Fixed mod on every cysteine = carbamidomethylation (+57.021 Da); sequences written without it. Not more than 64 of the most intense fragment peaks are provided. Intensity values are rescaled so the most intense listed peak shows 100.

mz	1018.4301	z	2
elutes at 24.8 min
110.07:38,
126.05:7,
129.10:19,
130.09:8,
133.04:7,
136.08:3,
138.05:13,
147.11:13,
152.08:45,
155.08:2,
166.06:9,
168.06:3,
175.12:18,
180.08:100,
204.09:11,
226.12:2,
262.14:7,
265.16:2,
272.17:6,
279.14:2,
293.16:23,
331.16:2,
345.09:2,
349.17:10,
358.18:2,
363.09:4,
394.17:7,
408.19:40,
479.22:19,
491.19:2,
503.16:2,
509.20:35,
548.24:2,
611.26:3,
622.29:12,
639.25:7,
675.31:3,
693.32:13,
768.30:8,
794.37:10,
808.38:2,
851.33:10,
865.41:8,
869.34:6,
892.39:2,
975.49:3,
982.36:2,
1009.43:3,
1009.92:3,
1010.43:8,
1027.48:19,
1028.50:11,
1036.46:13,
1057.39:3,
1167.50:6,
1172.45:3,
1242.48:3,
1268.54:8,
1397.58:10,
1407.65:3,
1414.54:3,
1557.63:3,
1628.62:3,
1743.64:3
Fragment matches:
147.11	y1
262.14	y2
349.17	y3
509.20	y4
622.29	y5
693.32	y6
794.37	y7
865.41	y8
1036.46	y10
1167.50	y11
1268.54	y12
1397.58	y13
1557.63	y14
180.08	b1
293.16	b2
408.19	b3
479.22	b4
639.25	b5
768.30	b6
869.34	b7
1057.39	b9
1242.48	b11
129.10	y1-H2O
130.09	y1-NH3
331.16	y3-H2O
491.19	y4-H2O
675.31	y6-H2O
851.33	b7-H2O
982.36	b8-H2O
152.08	a1
265.16	a2
611.26	a5
1009.43	p-H2O(2+)
1009.92	p-NH3(2+)
363.09	CSD internal
110.07	Imm-H
133.04	Imm-C(cam)
Top candidate: (ac)-HLDACETMGNATAICSDK [0.99]
PTMs: acetylation on the N-terminus
Molecular formula: C80H130N24O32S3
Neutral mass: 2034.846 Da

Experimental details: Organism(s): Homo sapiens. Sample conditions: run type: fraction series; material: post-mortem brain tissue; clinical group: dementia; fraction: ERLIC fraction 12. The proteins had been digested by trypsin. The experiment used HCD for fragmentation.